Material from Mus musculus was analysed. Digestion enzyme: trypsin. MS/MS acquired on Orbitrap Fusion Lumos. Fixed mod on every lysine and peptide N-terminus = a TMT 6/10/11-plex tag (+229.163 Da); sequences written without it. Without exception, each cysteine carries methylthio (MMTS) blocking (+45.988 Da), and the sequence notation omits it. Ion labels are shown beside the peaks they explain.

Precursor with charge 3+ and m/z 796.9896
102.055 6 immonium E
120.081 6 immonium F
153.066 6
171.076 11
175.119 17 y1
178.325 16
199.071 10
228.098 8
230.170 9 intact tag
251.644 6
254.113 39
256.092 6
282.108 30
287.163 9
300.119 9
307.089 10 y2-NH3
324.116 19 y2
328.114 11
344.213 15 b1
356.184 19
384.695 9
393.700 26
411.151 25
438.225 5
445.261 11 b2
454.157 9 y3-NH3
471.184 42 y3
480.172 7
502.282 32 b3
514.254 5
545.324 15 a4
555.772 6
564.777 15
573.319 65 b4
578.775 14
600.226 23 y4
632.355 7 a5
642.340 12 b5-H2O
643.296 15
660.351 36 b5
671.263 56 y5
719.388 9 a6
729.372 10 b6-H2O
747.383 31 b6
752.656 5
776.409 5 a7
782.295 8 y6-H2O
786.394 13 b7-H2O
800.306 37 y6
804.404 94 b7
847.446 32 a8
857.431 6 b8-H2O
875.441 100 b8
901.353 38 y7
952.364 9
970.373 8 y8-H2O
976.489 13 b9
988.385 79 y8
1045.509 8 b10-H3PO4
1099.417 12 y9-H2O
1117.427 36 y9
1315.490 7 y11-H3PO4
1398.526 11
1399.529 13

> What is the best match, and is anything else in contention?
{"NTGASSGATS[Phospho]EESTEAEFCR": "98%"}

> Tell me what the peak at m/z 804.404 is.
m/z 804.404 is labelled b7, which refers to the first 7 residues (NTGASSG), charge 1+.

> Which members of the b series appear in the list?
b1, b2, b3, b4, b5, b6, b7, b8 and b9.

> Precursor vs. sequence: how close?
From the calculated m/z, 796.9889, an error of +0.8 ppm follows.

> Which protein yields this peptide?
Stromal interaction molecule 1 (Stim1, P70302), residues 31 to 50.